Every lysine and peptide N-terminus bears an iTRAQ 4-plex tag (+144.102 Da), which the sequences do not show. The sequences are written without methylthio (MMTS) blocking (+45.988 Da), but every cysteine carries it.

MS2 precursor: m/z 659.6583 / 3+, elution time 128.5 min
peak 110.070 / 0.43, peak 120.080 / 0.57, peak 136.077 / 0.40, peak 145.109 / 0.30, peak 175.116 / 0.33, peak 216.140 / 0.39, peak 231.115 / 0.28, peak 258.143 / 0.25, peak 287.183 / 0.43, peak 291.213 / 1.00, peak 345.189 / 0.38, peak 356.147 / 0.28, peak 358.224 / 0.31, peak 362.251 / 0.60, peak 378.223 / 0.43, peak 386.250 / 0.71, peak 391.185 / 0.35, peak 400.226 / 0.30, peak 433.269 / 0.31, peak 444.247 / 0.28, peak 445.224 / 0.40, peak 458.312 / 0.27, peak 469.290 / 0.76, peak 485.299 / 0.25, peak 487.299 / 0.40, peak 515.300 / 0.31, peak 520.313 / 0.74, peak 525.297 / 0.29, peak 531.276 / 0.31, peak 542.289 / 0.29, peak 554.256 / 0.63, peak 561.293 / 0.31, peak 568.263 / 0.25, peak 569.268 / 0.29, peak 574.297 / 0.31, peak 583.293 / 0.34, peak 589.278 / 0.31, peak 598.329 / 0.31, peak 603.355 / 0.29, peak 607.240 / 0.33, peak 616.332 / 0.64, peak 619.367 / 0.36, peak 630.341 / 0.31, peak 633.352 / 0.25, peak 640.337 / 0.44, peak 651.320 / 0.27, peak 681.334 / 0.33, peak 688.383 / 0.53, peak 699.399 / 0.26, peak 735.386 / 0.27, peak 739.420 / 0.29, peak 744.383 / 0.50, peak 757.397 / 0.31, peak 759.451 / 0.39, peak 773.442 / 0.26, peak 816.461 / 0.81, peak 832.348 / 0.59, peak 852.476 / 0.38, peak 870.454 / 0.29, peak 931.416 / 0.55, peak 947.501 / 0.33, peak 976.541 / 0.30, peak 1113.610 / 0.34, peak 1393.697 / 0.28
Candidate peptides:
1) ISLTEAGMVVYDYSER (very high, 99%)
Mods: only the fixed ones | Elemental formula: C84[13C]3H137N20[15N]O29S | Precursor mass error: -7.7 ppm | Intensity explained: 17% | Bonds covered: 7 of 15 | Source protein: LysR family transcriptional regulator (DN052_09010, A0A2W1KMQ3) | Location: 55-70
Interpreted peaks:
175.116: y1
554.256: y4
832.348: y6
931.416: y7
458.312: b3
816.461: b7
947.501: b8
136.077: imm(Y)
145.109: cleaved tag

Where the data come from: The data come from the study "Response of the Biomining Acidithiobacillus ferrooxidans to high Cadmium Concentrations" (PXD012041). Organism: Acidithiobacillus ferrooxidans ATCC 53993. The study asks how the biomining acidophile Acidithiobacillus ferrooxidans ATCC 53993 copes with high cadmium concentrations. Cells grown without cadmium, cells adapted to 100 mM CdSO4 and cells given a 60 min shock in 75 mM CdSO4 were compared by iTRAQ 4-plex quantitative proteomics. The three labelled samples were pooled into one mix, which was injected three times as technical replicates. Conditions of this sample: strain: ATCC 53993; material: cells; itraq mix: control (114), adapted to 100 mM CdSO4 (115), 60 min shock in 75 mM CdSO4 (116). Digestion was done with trypsin. Mass spectrometer: TripleTOF 5600.